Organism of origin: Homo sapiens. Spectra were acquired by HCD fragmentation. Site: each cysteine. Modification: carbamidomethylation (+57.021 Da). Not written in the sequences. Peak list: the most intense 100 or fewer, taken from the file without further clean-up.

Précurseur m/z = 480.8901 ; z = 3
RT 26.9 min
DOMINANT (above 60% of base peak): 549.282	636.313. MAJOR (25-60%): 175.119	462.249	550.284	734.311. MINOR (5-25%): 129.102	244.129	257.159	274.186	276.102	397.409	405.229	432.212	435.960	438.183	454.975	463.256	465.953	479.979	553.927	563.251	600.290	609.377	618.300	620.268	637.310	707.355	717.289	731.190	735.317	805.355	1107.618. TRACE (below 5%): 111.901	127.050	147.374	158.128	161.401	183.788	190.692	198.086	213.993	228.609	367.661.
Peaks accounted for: 175.12: y1, 274.19: y2, 405.23: y3, 462.25: y4, 549.28: y5, 636.31: y6, 707.36: y7, 244.13: b2, 432.21: b4, 563.25: b5, 620.27: b6, 734.31: b7, 367.66: b7++, 805.36: b8, 257.16: y2-NH3, 618.30: y6-H2O, 717.29: b7-NH3, 438.18: b9-NH3++, 276.10: int. SMG, 463.26: y4 iso1, 550.28: y5 iso1, 735.32: b7 iso1
Possible sequences:
1) KDTSMGNASSGMVR - 99%
Molecular formula: C55H97N19O22S2; Calculated mass: 1439.6497 Da; Error: -0.9 ppm; Share of listed intensity explained: 78%; Precursor neutral mass: 1439.648 Da